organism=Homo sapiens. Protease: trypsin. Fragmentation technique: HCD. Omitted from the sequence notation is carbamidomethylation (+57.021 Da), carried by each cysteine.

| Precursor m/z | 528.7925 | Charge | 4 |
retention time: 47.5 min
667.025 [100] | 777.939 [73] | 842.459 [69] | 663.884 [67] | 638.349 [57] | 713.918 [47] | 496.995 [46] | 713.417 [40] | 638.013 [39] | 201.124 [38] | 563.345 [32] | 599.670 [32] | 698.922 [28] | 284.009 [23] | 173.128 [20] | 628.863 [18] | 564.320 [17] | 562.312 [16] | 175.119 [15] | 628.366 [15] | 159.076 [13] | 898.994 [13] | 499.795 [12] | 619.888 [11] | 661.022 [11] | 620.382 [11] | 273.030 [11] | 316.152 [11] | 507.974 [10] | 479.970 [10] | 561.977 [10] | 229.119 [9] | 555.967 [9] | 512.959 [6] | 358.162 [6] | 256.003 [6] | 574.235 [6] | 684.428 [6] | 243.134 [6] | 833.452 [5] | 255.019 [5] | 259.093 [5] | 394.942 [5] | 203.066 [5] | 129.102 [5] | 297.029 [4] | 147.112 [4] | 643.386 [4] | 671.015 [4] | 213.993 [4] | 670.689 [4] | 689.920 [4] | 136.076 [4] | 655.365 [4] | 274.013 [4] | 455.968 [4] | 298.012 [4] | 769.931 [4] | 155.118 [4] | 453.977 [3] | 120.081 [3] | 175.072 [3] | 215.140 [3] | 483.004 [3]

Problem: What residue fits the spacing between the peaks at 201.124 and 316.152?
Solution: The match is aspartate (D): gap 115.028, residue mass 115.027.

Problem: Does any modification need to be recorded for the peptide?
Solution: No reportable modification.

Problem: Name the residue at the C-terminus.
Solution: Arginine (R).

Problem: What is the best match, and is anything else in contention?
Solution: LSDLEEVAKERAQNLLQR
Chance of being right: 99%

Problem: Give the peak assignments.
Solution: 175.119 = y(1)+ +R; 643.386 = y(5)+; 499.795 = y(8)++ +RAQ; 564.320 = y(9)++ +E; 628.366 = y(10)++ +K; 663.884 = y(11)++ +A; 713.417 = y(12)++ +V; 777.939 = y(13)++ +E; 842.459 = y(14)++ +E; 561.977 = y(14)+++; 898.994 = y(15)++ +L; 599.670 = y(15)+++; 638.013 = y(16)+++ +D; 667.025 = y(17)+++ +S; 201.124 = b(2)+ +LS; 316.152 = b(3)+ +D; 655.365 = y(11)-NH3++; 833.452 = y(14)-H2O++; 173.128 = a(2)+; 175.072 = internal SD-CO; 203.066 = internal SD; 215.140 = internal LE-CO; 229.119 = internal DL; 243.134 = internal LE; 259.093 = internal EE; 358.162 = internal DLE; 562.312 = y(14)+++ 13C; 628.863 = y(10)++ 13C; 638.349 = y(16)+++ 13C; 713.918 = y(12)++ 13C

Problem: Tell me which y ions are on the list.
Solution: y1, y5, y8, y9, y10, y11, y12, y13, y14, y15, y16 and y17.

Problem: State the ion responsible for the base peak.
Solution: m/z 667.025 corresponds to y(17)+++, i.e. the last 17 residues (SDLEEVAKERAQNLLQR), charge 3+.

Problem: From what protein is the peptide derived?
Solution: Cilia- and flagella-associated protein 45 (CFAP45, Q9UL16), residues 162 to 179.

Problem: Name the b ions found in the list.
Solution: b2 and b3.